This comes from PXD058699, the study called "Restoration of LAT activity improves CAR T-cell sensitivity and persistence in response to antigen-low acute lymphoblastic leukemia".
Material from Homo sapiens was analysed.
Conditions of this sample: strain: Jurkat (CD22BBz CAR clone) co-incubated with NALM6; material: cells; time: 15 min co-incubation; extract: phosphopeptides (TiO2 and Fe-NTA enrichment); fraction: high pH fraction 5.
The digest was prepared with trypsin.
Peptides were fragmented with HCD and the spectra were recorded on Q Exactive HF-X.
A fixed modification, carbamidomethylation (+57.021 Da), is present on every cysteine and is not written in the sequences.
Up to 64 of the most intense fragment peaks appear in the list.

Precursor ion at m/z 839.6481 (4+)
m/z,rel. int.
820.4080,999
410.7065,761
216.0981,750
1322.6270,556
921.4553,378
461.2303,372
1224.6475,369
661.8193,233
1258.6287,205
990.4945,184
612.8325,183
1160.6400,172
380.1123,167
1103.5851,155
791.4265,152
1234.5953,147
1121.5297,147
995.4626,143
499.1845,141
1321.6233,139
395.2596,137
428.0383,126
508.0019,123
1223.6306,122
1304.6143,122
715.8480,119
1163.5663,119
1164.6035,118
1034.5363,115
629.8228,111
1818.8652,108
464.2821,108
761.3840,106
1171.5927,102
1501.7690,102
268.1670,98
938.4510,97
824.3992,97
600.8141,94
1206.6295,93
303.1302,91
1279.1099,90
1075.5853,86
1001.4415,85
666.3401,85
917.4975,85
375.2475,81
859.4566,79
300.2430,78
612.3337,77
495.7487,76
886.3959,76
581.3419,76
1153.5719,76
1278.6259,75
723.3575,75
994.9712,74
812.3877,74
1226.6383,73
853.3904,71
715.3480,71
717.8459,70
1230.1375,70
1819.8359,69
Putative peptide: SQSDDGPIMWVR[Label:13C(6)]PGEQMIPTADM[Oxidation]PK[Label:2H(4)]S[Phospho]PFK[Label:2H(4)] [90%]
Theoretical neutral mass: 3354.5671 Da
Matched intensity: 31%
Bond coverage: 6 of 28
Protein match: Lysine-specific demethylase 9 (RSBN1, Q5VWQ0)
Location: 522-550
Species: Homo sapiens
Observed mass: 3354.563 Da
Labelled peaks: b(2) = 216.0981, y(11) = 1322.6270, y(11)-98 = 1224.6475, y(11)^2 = 661.8193, y(11)-64 = 1258.6287, y(11)-98^2 = 612.8325, y(6) = 791.4265, y(3) = 395.2596, y(11)-18 = 1304.6143, y(11)-64^2 = 629.8228, y(4)-98 = 464.2821, internal GPI = 268.1670, b(3) = 303.1302, y(21)^2 = 1278.6259